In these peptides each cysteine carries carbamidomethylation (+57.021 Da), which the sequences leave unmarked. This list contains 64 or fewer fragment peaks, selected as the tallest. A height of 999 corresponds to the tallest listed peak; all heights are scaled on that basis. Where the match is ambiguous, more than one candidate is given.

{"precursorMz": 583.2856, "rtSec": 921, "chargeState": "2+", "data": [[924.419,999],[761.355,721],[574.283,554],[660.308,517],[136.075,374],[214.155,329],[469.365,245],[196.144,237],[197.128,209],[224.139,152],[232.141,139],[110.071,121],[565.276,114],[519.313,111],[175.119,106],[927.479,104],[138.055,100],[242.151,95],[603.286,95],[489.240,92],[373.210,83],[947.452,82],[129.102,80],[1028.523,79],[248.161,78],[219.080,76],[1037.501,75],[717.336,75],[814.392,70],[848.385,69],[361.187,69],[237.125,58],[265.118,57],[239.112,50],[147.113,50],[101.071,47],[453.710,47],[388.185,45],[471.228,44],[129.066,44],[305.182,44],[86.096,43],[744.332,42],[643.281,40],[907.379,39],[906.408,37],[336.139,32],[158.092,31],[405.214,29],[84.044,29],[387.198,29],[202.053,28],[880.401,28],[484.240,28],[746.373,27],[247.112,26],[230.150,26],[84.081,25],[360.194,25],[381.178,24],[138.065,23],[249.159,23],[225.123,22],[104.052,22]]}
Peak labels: y1 at 175.119, y2 at 232.141, y3 at 361.187, y4 at 489.240, y5 at 603.286, y6 at 660.308, y7 at 761.355, y7++ at 381.178, y8 at 924.419, y9 at 1037.501, b2 at 242.151, b3 at 405.214, y1-NH3 at 158.092, y4-H2O at 471.228, y6-NH3 at 643.281, y7-NH3 at 744.332, y8-H2O at 906.408, y8-H2O++ at 453.710, b2-H2O at 224.139, b2-NH3 at 225.123, b3-NH3 at 388.185, a1 at 101.071, a2 at 214.155, prec-H2O++ at 574.283, internal-YT-CO at 237.125, internal-YT at 265.118, immonium E-H2O at 84.044, immonium L/I at 86.096, immonium Y at 136.075
ID: QLYTGNQEGR [secure, 99%]
PTMs: none; Elemental formula: C48H76N16O18; Monoisotopic mass: 1164.5523 Da; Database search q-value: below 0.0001; Protein's organism: Toxoplasma gondii

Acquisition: Sample organism: Toxoplasma gondii ME49. The sample: strain: ME49; extract: in-gel tryptic digest. The protein sample was treated with trypsin for digestion. Instrument used: Orbitrap Eclipse.